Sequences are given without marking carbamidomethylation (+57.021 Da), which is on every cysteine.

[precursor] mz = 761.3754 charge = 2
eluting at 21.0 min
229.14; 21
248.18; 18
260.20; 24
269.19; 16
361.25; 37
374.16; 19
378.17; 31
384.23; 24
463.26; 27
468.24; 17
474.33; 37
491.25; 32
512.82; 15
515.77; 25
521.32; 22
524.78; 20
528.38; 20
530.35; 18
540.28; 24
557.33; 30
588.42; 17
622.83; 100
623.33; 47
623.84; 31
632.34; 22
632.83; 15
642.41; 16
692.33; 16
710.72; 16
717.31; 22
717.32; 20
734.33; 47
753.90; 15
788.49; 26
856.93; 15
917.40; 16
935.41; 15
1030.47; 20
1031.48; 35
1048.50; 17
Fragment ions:
mz,ion
260.20,y2 +IQ
361.25,y3 +T
474.33,y4 +L
788.49,y7 +NSI
1031.48,y9 +NE
378.17,b3 +FDD
491.25,b4 +I
734.33,b6 +NE
935.41,b8 +NS
1048.50,b9 +I
717.31,b6-NH3
1030.47,b9-H2O
463.26,a4
917.40,b8-H2O or y8
Rank 1: FDDINENSILTIQ (0.99)
Monoisotopic mass: 1520.7359 Da; Explained intensity: 38%; Cleavages seen: 7 of 12; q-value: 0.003; Protein's organism: Saccharomyces cerevisiae; Termini: one end was not made by the enzyme

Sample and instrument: The material is from Saccharomyces cerevisiae. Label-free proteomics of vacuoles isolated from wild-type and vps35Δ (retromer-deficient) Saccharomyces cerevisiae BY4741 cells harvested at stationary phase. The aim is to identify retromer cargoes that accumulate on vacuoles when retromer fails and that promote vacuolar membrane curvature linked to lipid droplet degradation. Protease used: trypsin. Low-resolution MS/MS; allow 0.5 m/z on fragment masses.